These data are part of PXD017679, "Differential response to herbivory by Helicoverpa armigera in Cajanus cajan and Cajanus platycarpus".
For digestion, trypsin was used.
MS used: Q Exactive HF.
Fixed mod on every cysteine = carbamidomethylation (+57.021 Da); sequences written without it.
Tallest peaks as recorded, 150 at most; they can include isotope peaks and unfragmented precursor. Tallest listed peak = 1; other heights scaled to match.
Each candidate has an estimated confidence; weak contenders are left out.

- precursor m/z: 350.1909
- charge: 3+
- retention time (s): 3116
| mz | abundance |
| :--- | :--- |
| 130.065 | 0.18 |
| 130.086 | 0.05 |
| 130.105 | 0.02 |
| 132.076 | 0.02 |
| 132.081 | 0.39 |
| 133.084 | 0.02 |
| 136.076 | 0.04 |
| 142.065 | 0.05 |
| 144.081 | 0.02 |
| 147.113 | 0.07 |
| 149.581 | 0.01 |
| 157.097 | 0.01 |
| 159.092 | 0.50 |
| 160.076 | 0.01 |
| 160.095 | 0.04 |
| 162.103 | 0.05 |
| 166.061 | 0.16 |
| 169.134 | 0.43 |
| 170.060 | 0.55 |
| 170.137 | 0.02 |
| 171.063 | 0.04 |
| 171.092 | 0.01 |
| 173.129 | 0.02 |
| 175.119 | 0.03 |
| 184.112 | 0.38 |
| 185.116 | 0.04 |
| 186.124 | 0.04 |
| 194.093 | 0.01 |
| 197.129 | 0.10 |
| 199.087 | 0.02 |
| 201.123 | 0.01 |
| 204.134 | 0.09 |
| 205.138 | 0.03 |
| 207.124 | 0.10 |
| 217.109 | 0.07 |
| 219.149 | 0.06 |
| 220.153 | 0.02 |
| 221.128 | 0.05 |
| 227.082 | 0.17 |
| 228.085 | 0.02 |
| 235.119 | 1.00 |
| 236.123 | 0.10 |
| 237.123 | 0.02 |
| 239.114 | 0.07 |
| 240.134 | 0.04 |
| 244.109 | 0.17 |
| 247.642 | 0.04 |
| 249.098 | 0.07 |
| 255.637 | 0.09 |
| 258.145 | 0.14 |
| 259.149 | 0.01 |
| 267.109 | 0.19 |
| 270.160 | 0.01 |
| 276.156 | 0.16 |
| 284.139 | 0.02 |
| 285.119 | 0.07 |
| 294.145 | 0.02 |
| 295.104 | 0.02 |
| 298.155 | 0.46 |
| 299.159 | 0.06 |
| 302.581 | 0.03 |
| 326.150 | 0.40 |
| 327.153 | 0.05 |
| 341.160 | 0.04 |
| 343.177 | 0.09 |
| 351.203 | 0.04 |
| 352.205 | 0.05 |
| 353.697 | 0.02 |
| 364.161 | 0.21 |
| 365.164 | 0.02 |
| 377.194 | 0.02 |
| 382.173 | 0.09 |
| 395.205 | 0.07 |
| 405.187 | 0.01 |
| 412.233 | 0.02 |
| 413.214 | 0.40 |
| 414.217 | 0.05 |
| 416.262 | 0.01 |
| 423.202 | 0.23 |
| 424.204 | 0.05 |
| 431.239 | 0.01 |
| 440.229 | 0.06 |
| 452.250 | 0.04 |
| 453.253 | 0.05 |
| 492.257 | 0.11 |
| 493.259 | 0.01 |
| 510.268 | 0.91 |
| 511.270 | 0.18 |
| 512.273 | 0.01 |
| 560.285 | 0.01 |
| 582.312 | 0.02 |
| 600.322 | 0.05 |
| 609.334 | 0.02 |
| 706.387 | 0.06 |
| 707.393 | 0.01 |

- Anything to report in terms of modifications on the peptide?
  No reportable modification.

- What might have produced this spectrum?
  WGVPVPHEK [99%]

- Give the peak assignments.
  130.09,y(1)-NH3
147.11,y(1)
159.09,Imm-W
160.10,Imm-W+i
244.11,b(2)
255.64,y(4)^2
258.15,y(2)-H2O
259.15,y(2)-H2O+i
276.16,y(2)
343.18,b(3)
353.70,y(6)^2
364.16,internal-PHE
365.16,internal-PHE+i
395.21,y(3)-H2O
412.23,a(4)
413.21,y(3)
414.22,y(3)+i
431.24,internal-PVPH
440.23,b(4)
492.26,y(4)-H2O
493.26,y(4)-H2O+i
510.27,y(4)
511.27,y(4)+i
512.27,y(4)+2i
560.29,internal-PVPHE
609.33,y(5)
706.39,y(6)
707.39,y(6)+i